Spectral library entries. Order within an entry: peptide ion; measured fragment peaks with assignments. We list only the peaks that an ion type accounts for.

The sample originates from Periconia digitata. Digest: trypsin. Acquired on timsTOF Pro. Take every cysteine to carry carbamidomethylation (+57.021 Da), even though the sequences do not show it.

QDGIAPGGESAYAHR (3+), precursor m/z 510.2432
MZ = 1115.511, ab = 55, assignment = y_11
MZ = 1044.477, ab = 483, assignment = y_10
MZ = 1026.477, ab = 43, assignment = y_10-H2O
MZ = 947.428, ab = 606, assignment = y_9
MZ = 929.420, ab = 88, assignment = y_9-H2O
MZ = 890.397, ab = 343, assignment = y_8
MZ = 833.380, ab = 208, assignment = y_7
MZ = 807.366, ab = 96, assignment = b_9-H2O
MZ = 704.342, ab = 1000, assignment = y_6
MZ = 696.321, ab = 73, assignment = b_8
MZ = 692.318, ab = 49, assignment = y_14-NH3++
MZ = 621.290, ab = 93, assignment = b_7-H2O
MZ = 617.309, ab = 163, assignment = y_5
MZ = 558.258, ab = 254, assignment = y_11++
MZ = 546.267, ab = 300, assignment = y_4
MZ = 522.742, ab = 768, assignment = y_10++
MZ = 504.573, ab = 54, assignment = parent-NH3+++
MZ = 485.228, ab = 222, assignment = b_5
MZ = 467.222, ab = 143, assignment = b_5-H2O
MZ = 445.703, ab = 100, assignment = y_8++
MZ = 417.197, ab = 56, assignment = y_7++
MZ = 414.194, ab = 93, assignment = b_4
MZ = 397.173, ab = 231, assignment = b_4-NH3
MZ = 366.180, ab = 42, assignment = y_3-NH3
MZ = 343.669, ab = 48, assignment = y_6-H2O++
MZ = 286.135, ab = 48, assignment = internal DGI
MZ = 273.641, ab = 48, assignment = y_4++
Confidence: 99%